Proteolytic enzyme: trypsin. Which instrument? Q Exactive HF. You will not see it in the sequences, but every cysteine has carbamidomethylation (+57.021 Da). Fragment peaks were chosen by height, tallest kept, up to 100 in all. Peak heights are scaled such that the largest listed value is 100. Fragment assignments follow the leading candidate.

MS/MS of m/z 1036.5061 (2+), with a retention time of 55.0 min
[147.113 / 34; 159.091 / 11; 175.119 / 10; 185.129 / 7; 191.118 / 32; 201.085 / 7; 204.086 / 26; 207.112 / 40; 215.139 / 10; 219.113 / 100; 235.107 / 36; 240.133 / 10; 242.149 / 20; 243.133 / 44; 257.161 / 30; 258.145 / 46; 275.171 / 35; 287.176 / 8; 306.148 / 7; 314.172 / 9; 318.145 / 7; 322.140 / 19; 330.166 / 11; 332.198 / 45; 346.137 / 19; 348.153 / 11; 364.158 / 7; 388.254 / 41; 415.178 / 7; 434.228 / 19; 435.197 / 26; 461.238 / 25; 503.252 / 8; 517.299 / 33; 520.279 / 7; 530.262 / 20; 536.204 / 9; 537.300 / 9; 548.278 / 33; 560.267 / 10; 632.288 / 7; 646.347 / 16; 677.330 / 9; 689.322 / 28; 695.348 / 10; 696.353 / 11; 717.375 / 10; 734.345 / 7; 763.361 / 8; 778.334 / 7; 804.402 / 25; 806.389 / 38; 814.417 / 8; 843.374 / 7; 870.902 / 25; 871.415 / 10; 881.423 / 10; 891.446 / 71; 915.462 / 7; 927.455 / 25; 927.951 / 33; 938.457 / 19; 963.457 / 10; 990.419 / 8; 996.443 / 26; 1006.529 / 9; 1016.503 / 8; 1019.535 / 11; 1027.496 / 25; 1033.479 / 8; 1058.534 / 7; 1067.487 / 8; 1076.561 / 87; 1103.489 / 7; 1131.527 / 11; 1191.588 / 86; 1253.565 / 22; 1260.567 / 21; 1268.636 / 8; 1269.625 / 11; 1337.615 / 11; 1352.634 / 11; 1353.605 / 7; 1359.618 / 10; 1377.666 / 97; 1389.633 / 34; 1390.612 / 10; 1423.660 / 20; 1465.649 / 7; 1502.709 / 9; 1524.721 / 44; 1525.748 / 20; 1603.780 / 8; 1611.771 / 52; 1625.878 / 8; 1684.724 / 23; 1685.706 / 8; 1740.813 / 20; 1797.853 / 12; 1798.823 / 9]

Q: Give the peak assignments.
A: 147.113 y1, 159.091 Imm-W, 185.129 int. AL, 191.118 a2, 207.112 int. SF-CO, 215.139 int. LE-CO, 219.113 b2, 235.107 int. SF, 242.149 int. LQ, 243.133 int. LE, 257.161 y2-H2O, 258.145 y2-NH3, 275.171 y2, 314.172 int. ALE, 330.166 int. LES, 332.198 b3, 388.254 y3, 461.238 b4, 520.279 a5, 530.262 b5-H2O, 548.278 b5, 677.330 b6-H2O, 689.322 y12 2+, 695.348 b6, 804.402 y7, 806.389 y14 2+, 870.902 y15 2+, 881.423 b7, 891.446 y8, 927.455 y16 2+, 927.951 y16 2+ isotope, 963.457 b17 2+, 996.443 b8, 1019.535 y9, 1027.496 precursor-H2O 2+, 1058.534 y10-H2O, 1076.561 y10, 1191.588 y11, 1352.634 b12-NH3, 1377.666 y12, 1423.660 b13-NH3, 1524.721 y13, 1611.771 y14, 1684.724 b15, 1740.813 y15, 1797.853 b16

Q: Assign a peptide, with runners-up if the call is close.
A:
#1 FALESFWDGKSTAEDLQK (prob. 98%)

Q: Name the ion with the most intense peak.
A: m/z 219.113, ion b2, the first 2 residues (FA), charge 1+.

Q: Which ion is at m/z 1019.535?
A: Identity of m/z 1019.535: y9 - the last 9 residues (KSTAEDLQK), charge 1+.

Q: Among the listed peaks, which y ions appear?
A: y1, y2, y3, y7, y8, y9, y10, y11, y12, y13, y14, y15 and y16.